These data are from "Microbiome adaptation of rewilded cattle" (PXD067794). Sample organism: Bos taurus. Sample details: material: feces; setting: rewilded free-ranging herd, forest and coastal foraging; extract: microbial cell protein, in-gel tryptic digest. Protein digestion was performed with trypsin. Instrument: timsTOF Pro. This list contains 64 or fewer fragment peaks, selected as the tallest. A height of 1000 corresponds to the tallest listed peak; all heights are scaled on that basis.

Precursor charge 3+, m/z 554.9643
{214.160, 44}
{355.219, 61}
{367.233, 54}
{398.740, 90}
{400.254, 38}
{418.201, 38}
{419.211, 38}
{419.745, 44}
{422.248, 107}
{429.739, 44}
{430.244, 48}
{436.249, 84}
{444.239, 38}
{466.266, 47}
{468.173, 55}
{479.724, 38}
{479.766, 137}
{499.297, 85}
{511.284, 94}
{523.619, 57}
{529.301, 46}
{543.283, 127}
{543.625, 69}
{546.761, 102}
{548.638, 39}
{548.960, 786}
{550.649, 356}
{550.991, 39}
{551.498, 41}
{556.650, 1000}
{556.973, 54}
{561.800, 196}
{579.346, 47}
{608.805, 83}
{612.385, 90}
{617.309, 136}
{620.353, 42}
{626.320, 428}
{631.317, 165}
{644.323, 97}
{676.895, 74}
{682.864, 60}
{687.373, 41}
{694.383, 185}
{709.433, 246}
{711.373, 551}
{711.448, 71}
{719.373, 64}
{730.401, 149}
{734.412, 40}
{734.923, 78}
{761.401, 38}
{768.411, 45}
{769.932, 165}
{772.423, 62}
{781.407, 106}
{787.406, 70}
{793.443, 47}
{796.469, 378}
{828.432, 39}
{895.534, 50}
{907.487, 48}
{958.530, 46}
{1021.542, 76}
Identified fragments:
418.201 → y3
631.317 → y5
429.739 → y7^2
1021.542 → y8
561.800 → y9^2
626.320 → y10^2
682.864 → y11^2
711.373 → y12^2
617.309 → y10-H2O^2
787.406 → b7-H2O
548.960 → precursor-H2O^3
430.244 → y7^2 isotope
Best match: QLGLETYKVNVNER
P(correct): 0.99
Runners-up: none found
Precursor error: -1.6 ppm
Bond coverage: 8 of 13
Species: Bos taurus
Order not fixed by the main ion series: Q1-L2, K8-V9, N10-V11, N12-R14